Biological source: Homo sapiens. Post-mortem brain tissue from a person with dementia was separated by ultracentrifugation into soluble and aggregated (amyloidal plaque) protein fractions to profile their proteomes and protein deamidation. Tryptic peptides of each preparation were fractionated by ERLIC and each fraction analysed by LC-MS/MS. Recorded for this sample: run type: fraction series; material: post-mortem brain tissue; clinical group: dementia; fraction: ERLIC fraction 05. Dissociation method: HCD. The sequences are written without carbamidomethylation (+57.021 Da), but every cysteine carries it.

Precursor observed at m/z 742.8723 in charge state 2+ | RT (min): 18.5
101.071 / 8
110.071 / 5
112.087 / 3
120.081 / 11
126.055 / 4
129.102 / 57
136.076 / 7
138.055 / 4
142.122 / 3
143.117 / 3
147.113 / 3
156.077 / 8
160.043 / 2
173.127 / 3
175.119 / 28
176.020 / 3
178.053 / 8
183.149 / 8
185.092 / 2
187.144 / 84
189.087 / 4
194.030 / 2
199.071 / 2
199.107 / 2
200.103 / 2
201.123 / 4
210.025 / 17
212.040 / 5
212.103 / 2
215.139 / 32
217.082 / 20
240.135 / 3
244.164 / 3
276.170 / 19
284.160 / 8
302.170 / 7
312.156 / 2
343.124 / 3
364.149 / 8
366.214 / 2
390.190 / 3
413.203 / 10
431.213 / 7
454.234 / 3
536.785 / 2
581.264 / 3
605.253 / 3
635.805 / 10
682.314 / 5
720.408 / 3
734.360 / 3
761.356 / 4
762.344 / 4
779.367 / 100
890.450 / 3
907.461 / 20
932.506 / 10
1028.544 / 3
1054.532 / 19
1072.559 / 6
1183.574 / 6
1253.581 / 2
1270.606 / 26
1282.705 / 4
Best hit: TISEFKPTYQDR - 99%
Modifications: none | Mass error: -0.4 ppm | Matched intensity: 72% | Precursor neutral mass: 1483.730 Da
Fragment annotation: 101.071 is imm. Q, 112.087 is imm. R-NH3, 120.081 is imm. F, 136.076 is imm. Y, 173.127 is internal IS-CO, 175.119 is y1, 187.144 is a2, 189.087 is internal SE-CO, 199.071 is internal SE-H2O, 199.107 is internal PT, 201.123 is internal IS, 215.139 is b2, 217.082 is internal SE, 276.170 is internal FK, 284.160 is b3-H2O, 302.170 is b3, 364.149 is internal SEF, 390.190 is y6^2, 413.203 is b4-H2O, 431.213 is b4, 454.234 is y7^2, 581.264 is y4, 605.253 is internal PTYQD, 635.805 is y10^2, 682.314 is y5, 734.360 is p-NH3^2, 761.356 is y6-H2O, 762.344 is y6-NH3, 779.367 is y6, 907.461 is y7, 1054.532 is y8, 1183.574 is y9, 1253.581 is y10-NH3, 1270.606 is y10